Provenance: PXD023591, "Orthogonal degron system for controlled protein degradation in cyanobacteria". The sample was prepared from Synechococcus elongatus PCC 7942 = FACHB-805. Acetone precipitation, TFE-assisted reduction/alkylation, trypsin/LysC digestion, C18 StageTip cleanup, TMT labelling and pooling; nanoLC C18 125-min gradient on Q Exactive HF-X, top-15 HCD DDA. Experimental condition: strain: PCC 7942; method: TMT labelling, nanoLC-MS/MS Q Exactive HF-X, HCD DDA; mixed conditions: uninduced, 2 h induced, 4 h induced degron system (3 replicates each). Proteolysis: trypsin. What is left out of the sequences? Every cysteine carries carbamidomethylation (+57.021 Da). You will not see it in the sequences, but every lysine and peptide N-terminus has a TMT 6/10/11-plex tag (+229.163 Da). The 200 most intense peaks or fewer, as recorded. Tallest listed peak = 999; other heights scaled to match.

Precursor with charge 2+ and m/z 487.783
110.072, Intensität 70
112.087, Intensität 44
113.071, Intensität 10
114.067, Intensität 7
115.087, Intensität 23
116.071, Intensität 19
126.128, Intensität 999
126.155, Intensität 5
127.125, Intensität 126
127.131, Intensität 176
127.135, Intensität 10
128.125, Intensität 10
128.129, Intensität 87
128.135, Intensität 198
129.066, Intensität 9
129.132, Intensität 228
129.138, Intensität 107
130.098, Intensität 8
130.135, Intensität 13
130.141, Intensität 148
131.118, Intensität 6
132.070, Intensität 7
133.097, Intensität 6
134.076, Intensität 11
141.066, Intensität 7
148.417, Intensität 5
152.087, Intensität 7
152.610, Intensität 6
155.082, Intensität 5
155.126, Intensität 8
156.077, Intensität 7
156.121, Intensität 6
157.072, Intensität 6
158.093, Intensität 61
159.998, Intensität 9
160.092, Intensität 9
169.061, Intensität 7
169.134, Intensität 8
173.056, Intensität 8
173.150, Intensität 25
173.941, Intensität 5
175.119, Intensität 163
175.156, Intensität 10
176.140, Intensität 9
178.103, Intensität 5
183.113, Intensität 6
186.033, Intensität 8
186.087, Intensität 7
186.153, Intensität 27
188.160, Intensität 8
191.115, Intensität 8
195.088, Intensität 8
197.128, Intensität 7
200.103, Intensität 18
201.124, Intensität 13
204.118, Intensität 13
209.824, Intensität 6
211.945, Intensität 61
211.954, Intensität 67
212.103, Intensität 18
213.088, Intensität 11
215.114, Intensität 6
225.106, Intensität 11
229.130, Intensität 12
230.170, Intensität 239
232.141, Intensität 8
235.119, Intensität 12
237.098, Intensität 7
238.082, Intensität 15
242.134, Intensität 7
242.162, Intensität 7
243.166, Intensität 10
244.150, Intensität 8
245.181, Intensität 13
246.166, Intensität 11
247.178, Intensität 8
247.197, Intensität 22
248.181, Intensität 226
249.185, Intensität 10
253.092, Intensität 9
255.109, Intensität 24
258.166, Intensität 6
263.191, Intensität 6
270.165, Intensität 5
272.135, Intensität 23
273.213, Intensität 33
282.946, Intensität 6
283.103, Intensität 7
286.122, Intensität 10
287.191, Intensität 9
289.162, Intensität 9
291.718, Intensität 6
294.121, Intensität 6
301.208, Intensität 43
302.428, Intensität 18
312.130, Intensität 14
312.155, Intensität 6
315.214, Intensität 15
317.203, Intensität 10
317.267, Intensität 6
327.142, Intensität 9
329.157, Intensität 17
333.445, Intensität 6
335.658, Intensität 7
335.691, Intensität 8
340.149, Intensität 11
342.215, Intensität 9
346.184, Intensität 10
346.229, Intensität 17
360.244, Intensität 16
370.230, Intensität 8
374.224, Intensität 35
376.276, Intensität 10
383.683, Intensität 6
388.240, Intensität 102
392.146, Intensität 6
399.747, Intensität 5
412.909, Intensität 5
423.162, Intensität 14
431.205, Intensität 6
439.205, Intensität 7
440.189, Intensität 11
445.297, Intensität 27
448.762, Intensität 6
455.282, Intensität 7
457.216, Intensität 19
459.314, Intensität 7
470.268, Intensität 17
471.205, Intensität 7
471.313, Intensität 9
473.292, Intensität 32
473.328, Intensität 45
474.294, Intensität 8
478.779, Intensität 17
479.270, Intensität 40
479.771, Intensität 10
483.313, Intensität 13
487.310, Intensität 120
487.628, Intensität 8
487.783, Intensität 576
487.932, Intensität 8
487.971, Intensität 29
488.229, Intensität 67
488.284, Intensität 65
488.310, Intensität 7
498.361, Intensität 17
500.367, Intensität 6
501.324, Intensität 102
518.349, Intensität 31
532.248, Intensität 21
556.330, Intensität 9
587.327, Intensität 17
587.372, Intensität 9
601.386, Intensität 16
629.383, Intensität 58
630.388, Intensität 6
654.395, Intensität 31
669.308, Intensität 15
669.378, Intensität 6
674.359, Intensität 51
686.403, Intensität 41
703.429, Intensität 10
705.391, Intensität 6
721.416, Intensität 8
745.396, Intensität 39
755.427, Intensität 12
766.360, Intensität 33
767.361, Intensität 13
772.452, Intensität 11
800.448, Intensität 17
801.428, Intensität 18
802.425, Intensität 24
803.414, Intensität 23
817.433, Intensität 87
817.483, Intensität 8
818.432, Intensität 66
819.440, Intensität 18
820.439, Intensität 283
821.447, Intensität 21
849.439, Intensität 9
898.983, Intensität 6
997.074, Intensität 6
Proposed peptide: ASLQGNR, high
PTMs: only the fixed ones
Monoisotopic mass: 973.5508 Da
Bond coverage: 6 of 6
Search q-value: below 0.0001
Residues the ladder does not order: none
Peak labels:
tag reporter	126.128
parent++	487.783
cleaved tag	230.170
tag reporter	129.132
tag reporter	128.135
tag reporter	127.131
y1	175.119
tag reporter	130.141
tag reporter	127.125
tag reporter	129.138
b2	388.240
b3	501.324
tag reporter	128.129
y1-NH3	158.093
b4	629.383
y6	674.359
a3	473.328
imm. R-NH3	112.087
b1	301.208
b5	686.403
parent-NH3++	479.270
a1	273.213
y2-NH3	272.135
y4-NH3	457.216
y3-NH3	329.157
y5	587.327
parent-H2O++	478.779
b6	800.448
a4	601.386
a2	360.244
b3-H2O	483.313
tag reporter	130.135
a6	772.452
tag reporter	127.135
tag reporter	128.125
y3	346.184
parent-NH3++ isotope	479.771
y2	289.162
b2-H2O	370.230
b5-NH3	669.378
b4 isotope	630.388